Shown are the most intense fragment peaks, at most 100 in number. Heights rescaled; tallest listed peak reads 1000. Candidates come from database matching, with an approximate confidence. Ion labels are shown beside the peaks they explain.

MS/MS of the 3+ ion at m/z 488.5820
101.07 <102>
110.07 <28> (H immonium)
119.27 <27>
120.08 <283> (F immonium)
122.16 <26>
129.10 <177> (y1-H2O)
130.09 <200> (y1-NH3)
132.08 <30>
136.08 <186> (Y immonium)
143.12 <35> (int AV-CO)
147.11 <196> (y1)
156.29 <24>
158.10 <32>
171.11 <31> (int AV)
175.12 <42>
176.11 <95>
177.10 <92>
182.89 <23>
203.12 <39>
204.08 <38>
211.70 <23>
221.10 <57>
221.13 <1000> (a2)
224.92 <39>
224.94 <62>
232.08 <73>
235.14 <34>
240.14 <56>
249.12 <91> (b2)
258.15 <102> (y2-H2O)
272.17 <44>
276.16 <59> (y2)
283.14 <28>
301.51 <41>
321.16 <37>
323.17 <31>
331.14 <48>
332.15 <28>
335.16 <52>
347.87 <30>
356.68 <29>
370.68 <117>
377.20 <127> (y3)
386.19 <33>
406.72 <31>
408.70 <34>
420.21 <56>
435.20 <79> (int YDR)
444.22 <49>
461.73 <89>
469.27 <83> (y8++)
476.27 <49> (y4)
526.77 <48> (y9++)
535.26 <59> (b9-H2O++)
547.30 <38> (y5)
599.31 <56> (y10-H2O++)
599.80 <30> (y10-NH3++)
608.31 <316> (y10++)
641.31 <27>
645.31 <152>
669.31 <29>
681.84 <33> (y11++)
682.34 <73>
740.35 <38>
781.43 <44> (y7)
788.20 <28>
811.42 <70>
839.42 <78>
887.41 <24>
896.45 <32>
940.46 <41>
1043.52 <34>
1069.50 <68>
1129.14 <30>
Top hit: TFYDRPHAVTEK 99%
Mods: none; Elemental formula: C66H98N18O20; Calculated mass: 1462.7205 Da; Precursor error: +2.5 ppm; Explained intensity: 58%; Bond coverage: 10 of 11; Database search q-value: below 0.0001; From protein: YbjN domain-containing protein (OGH68_19580, A0ABY6I9Q7); Organism: Streptomyces peucetius; Neutral mass: 1462.724 Da

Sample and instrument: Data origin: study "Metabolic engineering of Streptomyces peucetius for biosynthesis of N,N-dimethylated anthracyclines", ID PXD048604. The specimen is from Streptomyces peucetius subsp. caesius. The proteins underwent trypsin digestion. Mass spectrometer Q Exactive HF, fragmentation HCD.